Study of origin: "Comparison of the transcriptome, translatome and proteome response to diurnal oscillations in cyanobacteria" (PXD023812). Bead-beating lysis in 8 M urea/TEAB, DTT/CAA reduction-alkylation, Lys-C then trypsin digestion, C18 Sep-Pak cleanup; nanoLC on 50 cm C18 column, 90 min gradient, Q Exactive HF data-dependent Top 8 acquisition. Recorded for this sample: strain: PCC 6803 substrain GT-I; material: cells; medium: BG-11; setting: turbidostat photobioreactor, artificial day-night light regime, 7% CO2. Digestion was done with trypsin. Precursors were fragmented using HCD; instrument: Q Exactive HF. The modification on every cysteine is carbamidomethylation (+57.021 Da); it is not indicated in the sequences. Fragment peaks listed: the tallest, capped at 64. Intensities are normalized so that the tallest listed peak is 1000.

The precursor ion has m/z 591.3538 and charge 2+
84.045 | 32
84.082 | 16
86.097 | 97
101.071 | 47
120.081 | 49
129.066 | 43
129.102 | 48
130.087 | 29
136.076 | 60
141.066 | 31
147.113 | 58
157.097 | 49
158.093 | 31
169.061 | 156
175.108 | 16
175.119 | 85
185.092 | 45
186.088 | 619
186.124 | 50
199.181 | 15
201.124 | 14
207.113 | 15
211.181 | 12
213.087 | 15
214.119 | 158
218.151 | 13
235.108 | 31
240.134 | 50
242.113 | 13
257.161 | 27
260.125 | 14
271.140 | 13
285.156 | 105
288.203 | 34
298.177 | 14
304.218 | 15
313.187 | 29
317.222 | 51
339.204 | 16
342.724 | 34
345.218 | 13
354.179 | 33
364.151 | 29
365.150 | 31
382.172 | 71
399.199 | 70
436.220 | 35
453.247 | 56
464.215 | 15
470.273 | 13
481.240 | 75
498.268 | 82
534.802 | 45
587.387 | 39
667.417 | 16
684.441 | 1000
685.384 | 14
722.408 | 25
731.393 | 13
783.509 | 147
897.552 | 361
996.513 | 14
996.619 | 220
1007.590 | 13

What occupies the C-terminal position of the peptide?
R (arginine).

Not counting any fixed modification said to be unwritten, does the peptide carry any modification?
Negative.

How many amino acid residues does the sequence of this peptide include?
Number of residues: 11.

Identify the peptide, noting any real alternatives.
1) GQVNVPSLVLR, 99%

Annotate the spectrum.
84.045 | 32 [immonium Q-NH3]
84.082 | 16 [?]
86.097 | 97 [immonium L/I]
101.071 | 47 [immonium Q]
120.081 | 49 [?]
129.066 | 43 [?]
129.102 | 48 [?]
130.087 | 29 [?]
136.076 | 60 [?]
141.066 | 31 [?]
147.113 | 58 [?]
157.097 | 49 [PS-CO internal]
158.093 | 31 [a2]
169.061 | 156 [b2-NH3]
175.108 | 16 [?]
175.119 | 85 [y1]
185.092 | 45 [PS internal]
186.088 | 619 [b2]
186.124 | 50 [VN-CO internal]
199.181 | 15 [?]
201.124 | 14 [SL internal]
207.113 | 15 [?]
211.181 | 12 [?]
213.087 | 15 [?]
214.119 | 158 [VN internal]
218.151 | 13 [?]
235.108 | 31 [?]
240.134 | 50 [?]
242.113 | 13 [?]
257.161 | 27 [a3]
260.125 | 14 [?]
271.140 | 13 [?]
285.156 | 105 [b3]
288.203 | 34 [y2]
298.177 | 14 [PSL internal]
304.218 | 15 [?]
313.187 | 29 [VNV internal]
317.222 | 51 [?]
339.204 | 16 [?]
342.724 | 34 [y6^2]
345.218 | 13 [?]
354.179 | 33 [?]
364.151 | 29 [?]
365.150 | 31 [?]
382.172 | 71 [b4-NH3]
399.199 | 70 [b4]
436.220 | 35 [?]
453.247 | 56 [?]
464.215 | 15 [?]
470.273 | 13 [a5]
481.240 | 75 [b5-NH3]
498.268 | 82 [b5]
534.802 | 45 [?]
587.387 | 39 [y5]
667.417 | 16 [y6-NH3]
684.441 | 1000 [y6]
685.384 | 14 [?]
722.408 | 25 [?]
731.393 | 13 [?]
783.509 | 147 [y7]
897.552 | 361 [y8]
996.513 | 14 [?]
996.619 | 220 [y9]
1007.590 | 13 [b10]